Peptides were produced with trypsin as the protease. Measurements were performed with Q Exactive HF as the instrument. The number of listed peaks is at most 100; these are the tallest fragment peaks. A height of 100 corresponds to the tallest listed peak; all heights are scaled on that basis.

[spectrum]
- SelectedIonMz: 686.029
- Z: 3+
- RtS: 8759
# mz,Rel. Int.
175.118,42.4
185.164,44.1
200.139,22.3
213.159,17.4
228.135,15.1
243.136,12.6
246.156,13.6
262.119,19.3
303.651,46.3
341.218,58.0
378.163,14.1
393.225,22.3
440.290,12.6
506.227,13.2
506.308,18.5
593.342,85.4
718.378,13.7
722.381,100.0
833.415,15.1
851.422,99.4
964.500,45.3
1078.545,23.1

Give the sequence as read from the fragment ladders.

Taking the precursor at m/z 686.029 with its charge of 3+, we get a neutral mass of 2055.065 Da.

y series, C-terminal residue first, counted from water plus a proton (19.018):
y1 175.118: +156.100 = R
y2 246.156: +71.038 = A
y3 393.225: +147.069 = F
y4 506.308: +113.083 = L/I
y5 593.342: +87.034 = S
y6 722.381: +129.039 = E
y7 851.422: +129.041 = E
y8 964.500: +113.078 = L/I
y9 1078.545: +114.045 = N
The whole peptide (MH+) lies 977.53 above the last y ion, matching unidentified residues

Beginning at a proton (1.007), read the b ions from the N-terminus:
b2 213.159: +212.152 = possibly L/I + V
b3 341.218: +128.059 = Q
b4 440.290: +99.072 = V
b6 718.378: +278.088 = possibly D + Y, or M + M(+15.99)

b 718.378 plus y 1078.545 differs from the neutral mass plus two protons by 260.16 = possibly F + L/I

The steps fix <gap 212.152>QV<gap 278.088><gap 260.16>NLEESLFAR, where a mass stands for residues that they leave open. Each L may be isoleucine.

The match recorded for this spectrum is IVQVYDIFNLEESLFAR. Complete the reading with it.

Gap 212.152 -> IV (212.152)
Gap 278.088 -> YD (278.090)
Gap 260.16 -> IF (260.152)
Its calculated mass is 2055.068 Da, and the precursor gives 2055.065.

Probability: 0.99
Peak identities: y1 at 175.12, y2 at 246.16, y3 at 393.23, y4 at 506.31, y5 at 593.34, y6 at 722.38, y7 at 851.42, y8 at 964.50, y9 at 1078.55, b2 at 213.16, b3 at 341.22, b4 at 440.29, b6 at 718.38, y7-H2O at 833.42, a2 at 185.16, VQ-CO internal at 200.14, VQ internal at 228.14, LE internal at 243.14, FN internal at 262.12, VYD internal at 378.16, QVYD internal at 506.23